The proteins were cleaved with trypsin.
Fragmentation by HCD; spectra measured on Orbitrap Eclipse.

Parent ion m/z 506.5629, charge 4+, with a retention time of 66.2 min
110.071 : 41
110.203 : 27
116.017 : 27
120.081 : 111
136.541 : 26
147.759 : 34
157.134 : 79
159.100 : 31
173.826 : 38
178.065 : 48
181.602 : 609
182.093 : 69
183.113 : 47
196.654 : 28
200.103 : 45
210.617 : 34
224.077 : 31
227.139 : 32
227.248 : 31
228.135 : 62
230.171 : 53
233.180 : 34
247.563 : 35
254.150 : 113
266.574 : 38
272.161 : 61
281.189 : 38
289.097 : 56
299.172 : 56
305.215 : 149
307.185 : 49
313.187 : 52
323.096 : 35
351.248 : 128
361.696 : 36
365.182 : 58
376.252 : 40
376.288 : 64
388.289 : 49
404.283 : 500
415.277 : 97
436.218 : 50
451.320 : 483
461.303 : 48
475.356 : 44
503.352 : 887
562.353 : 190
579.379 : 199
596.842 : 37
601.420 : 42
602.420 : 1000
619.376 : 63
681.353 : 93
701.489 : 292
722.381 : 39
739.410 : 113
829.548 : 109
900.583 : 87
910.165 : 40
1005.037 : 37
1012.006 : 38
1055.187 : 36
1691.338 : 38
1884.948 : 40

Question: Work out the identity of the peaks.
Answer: {"internal QA": 200.103, "internal VQ": 228.135, "internal AIS-H2O": 254.150, "internal AIS": 272.161, "internal C[Carbamidomethyl]Q": 289.097, "internal VQA": 299.172, "cleaved tag": 305.215, "internal QAI": 313.187, "y3-NH3(2+)": 361.696, "a1": 376.288, "b1": 404.283, "y1": 451.320, "a2": 475.356, "b2": 503.352, "y2-NH3": 562.353, "y2": 579.379, "b3": 602.420, "b4": 701.489, "y3-NH3": 722.381, "y3": 739.410, "b5": 829.548, "b6": 900.583}

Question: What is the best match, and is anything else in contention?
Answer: [TMTpro]-VVVVQAISALC[Carbamidomethyl]QK[TMTpro] 99%

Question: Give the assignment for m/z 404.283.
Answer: The peak at m/z 404.283 is the ion b1, which here means the first residue (V), charge 1+.

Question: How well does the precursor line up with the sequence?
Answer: m/z calculated: 506.5612. Resulting error: +3.4 ppm.

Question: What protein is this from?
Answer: Coatomer subunit gamma-1 (Copg1, Q9QZE5), residues 377 to 389.